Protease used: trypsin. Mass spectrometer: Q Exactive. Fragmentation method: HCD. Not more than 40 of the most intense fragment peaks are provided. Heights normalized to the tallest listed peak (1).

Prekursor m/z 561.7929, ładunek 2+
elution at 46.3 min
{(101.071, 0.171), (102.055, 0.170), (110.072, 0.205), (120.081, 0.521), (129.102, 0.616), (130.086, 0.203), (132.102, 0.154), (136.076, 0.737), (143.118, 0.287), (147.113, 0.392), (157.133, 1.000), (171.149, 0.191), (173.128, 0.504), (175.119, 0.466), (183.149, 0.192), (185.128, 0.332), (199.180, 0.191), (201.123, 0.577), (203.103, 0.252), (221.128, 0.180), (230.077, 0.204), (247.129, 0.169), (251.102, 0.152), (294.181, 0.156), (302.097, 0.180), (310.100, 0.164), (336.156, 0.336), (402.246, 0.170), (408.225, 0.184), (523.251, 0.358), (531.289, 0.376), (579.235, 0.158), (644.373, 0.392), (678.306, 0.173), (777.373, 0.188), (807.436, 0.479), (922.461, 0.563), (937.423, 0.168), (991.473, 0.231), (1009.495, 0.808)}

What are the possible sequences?
ISDYLEQVR - 99%

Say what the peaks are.
101.071  Q immonium
102.055  E immonium
136.076  Y immonium
173.128  a_2
175.119  y_1
201.123  b_2
402.246  y_3
531.289  y_4
644.373  y_5
807.436  y_6
922.461  y_7
1009.495  y_8

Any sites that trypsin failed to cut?
No.